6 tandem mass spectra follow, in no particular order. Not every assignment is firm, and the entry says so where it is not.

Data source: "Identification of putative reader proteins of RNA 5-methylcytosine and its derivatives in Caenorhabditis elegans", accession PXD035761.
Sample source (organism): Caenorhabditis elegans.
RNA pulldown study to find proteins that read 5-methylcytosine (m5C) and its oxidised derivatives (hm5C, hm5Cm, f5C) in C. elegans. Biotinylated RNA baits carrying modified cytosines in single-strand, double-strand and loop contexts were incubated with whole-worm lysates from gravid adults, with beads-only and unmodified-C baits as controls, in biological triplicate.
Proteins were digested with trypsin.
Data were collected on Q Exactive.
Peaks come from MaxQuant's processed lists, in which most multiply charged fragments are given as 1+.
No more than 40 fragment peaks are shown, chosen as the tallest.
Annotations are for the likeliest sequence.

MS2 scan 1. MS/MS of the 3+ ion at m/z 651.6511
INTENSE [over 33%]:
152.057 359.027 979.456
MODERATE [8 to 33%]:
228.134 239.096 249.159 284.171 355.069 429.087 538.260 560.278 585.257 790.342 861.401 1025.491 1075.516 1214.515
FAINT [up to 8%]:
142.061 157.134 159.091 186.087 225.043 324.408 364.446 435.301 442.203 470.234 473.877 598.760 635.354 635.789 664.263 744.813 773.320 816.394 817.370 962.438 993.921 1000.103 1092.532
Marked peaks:
y2 +HK: 284.17
y4 +GE: 470.23
y5 +D: 585.26
y7 +YI: 861.40
b7: 816.39
b8 +Y: 979.46
b9 +I: 1092.53
y9-H2O++: 560.28
b8-NH3: 962.44
b9-NH3: 1075.52
b9-NH3++: 538.26
Possible peptides:
1. KPEQGFEYIYIDGEHK (confidence 0.90)
Monoisotopic mass: 1951.9316 Da | Backbone bonds with an ion: 6 of 15 | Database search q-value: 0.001 | Protein's organism: Caenorhabditis elegans | Order taken from the database: K1-E7, Y10-I11, G13-E14, H15-K16

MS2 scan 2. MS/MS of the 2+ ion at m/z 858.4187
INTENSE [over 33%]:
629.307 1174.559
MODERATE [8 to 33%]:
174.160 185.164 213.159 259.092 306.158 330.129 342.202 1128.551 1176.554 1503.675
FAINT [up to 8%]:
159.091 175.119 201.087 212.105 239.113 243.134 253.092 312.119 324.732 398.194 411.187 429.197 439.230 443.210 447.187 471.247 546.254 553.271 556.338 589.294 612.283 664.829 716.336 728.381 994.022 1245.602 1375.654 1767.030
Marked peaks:
y1 +R: 175.12
y2 +M: 306.16
y5 +PPE: 629.31
y6 +V: 728.38
y10: 1174.56
y11 +A: 1245.60
y13 +EE: 1503.68
b2 +VI: 213.16
b3 +E: 342.20
b4 +E: 471.25
y5-NH3: 612.28
a2: 185.16
EA internal: 201.09
IE internal: 243.13
EE internal: 259.09
EEA-H2O internal: 312.12
EEA internal: 330.13
IEEA internal: 443.21
PS[Formyl]SF internal: 447.19
PS[Formyl]SFV internal: 546.25
Possible peptides:
1. VIEEAPS[Formyl]SFVPPEMR (confidence 0.50)
2. VIEEAPSS[Formyl]FVPPEMR (confidence 0.40)
The doubt is over which residue is modified.
Protein's organism: Caenorhabditis elegans

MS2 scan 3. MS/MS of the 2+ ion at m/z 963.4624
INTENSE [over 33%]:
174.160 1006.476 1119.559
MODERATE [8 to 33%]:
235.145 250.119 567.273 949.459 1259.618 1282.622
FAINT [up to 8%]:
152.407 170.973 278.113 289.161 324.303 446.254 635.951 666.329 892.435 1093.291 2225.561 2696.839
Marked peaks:
y2 +RN: 289.16
y4 +MF: 567.27
y5 +V: 666.33
y7 +PE: 892.44
y8 +G: 949.46
y9 +G: 1006.48
y10 +L: 1119.56
a2: 235.15
Possible peptides:
1. VYTSNNQLGGPEVMFRN (confidence 0.90)
Monoisotopic mass: 1924.9101 Da | Backbone bonds with an ion: 7 of 16 | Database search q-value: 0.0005 | Protein's organism: Caenorhabditis elegans | Order taken from the database: V1-Q7, P11-E12, M14-F15, R16-N17

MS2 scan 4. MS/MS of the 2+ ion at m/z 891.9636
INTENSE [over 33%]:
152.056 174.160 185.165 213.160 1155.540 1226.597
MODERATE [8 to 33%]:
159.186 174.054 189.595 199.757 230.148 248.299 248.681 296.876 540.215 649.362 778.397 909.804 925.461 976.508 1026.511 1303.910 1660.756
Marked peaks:
y7: 649.36
y8 +E: 778.40
y9 +F: 925.46
y10 +T: 1026.51
y11 +E: 1155.54
y12 +A: 1226.60
b2 +LV: 213.16
a2: 185.17
Possible peptides:
1. LVLTEAETFEGSGTSIK via the M+1 peak (confidence 0.90)
Monoisotopic mass: 1780.9095 Da | Backbone bonds with an ion: 7 of 16 | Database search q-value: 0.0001 | Protein's organism: Caenorhabditis elegans | Order taken from the database: L1-V2, L3-E5, G11-K17

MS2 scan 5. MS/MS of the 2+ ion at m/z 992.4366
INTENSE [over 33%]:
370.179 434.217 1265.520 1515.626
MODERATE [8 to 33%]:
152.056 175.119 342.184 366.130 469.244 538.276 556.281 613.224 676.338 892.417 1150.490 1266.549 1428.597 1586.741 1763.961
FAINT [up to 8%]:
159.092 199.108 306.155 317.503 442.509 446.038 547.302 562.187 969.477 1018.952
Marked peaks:
y1 +R: 175.12
y2 +M: 306.16
y3 +Q: 434.22
y4 +I: 547.30
y5 +E: 676.34
y7 +TD: 892.42
y9 +EE: 1150.49
y10 +D: 1265.52
y11 +Y: 1428.60
y12 +S: 1515.63
b3 +C[Pyro-carbamidomethyl]LI: 370.18
b4 +V: 469.24
b5 +S: 556.28
b5-H2O: 538.28
a3: 342.18
SYD internal: 366.13
Possible peptides:
1. C[Pyro-carbamidomethyl]LIVSYDEETDEIQMR (confidence 0.70)

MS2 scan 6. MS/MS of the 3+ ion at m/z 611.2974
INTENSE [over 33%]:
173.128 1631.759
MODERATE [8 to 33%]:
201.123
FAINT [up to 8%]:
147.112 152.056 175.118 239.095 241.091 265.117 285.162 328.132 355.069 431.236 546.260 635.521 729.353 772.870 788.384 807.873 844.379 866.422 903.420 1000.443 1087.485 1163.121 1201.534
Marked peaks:
y1 +R: 175.12
y4 +AAN: 431.24
y5 +D: 546.26
y7 +LE: 788.38
y8 +D: 903.42
y13++: 772.87
y14 +S: 1631.76
b2 +TV: 201.12
y5-NH3++: 265.12
y9-H2O: 1000.44
y14-NH3++: 807.87
a2: 173.13
Possible peptides:
1. TVSEQLRN[Deamidated]DLEDAANR (confidence 0.60)
2. TVSEQ[Deamidated]LRNDLEDAANR (confidence 0.20)
3. TVSEQLR[Deamidated]NDLEDAANR (confidence 0.05)
The doubt is over which residue is modified.
Protein's organism: Caenorhabditis elegans